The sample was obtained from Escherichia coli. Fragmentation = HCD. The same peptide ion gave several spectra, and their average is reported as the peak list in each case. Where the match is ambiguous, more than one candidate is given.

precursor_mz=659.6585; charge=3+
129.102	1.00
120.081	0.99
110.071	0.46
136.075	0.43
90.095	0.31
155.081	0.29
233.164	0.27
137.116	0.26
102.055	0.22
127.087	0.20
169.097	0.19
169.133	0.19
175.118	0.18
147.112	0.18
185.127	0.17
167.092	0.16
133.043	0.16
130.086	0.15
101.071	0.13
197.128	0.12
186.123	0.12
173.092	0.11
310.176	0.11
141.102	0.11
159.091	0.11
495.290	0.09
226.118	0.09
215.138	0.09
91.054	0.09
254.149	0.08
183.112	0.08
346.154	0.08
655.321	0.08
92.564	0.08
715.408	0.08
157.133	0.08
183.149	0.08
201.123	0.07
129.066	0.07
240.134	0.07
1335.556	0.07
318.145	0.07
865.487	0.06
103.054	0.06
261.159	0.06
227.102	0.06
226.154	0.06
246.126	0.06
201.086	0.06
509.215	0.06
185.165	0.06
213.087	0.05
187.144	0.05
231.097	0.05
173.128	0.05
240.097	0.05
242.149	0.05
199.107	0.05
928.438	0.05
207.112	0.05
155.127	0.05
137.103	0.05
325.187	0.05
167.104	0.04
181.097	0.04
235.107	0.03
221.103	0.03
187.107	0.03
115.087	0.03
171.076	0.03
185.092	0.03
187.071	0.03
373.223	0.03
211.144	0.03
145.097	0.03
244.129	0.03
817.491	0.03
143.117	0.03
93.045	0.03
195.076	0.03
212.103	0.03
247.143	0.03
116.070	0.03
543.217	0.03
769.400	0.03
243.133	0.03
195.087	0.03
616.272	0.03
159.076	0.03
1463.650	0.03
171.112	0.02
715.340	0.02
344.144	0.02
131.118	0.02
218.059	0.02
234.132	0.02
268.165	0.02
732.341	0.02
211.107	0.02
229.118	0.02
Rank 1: IFGPVKDYEC[+57.0215]LC[+57.0215]GKYK
Probability correct: 99%
Close rivals: -
Modified residues: carbamidomethylation on C10 and carbamidomethylation on C12; Formula: C90H137N21O25S2; Theoretical neutral mass: 1975.9536 Da; Matched intensity: 41%; Bonds covered: 8 of 15; Species: Escherichia coli; Order not fixed by the main ion series: I1-F2, G3-V5, D7-E9, C10-L11, G13-K14
Ions assigned: imm E = 102.06 | imm F = 120.08 | y(1)-H2O = 129.10 | y(1)-NH3 = 130.09 | imm C(cam) = 133.04 | imm Y = 136.08 | y(1) = 147.11 | a(2) = 233.16 | internal GPV = 254.15 | b(2) = 261.16 | y(2) = 310.18 | internal C[+57.0215]GK = 346.15 | y(4) = 495.29 | internal C[+57.0215]GKY = 509.22 | y(5) = 655.32 | y(11)++ = 732.34 | y(7) = 928.44 | y(10) = 1335.56 | y(11) = 1463.65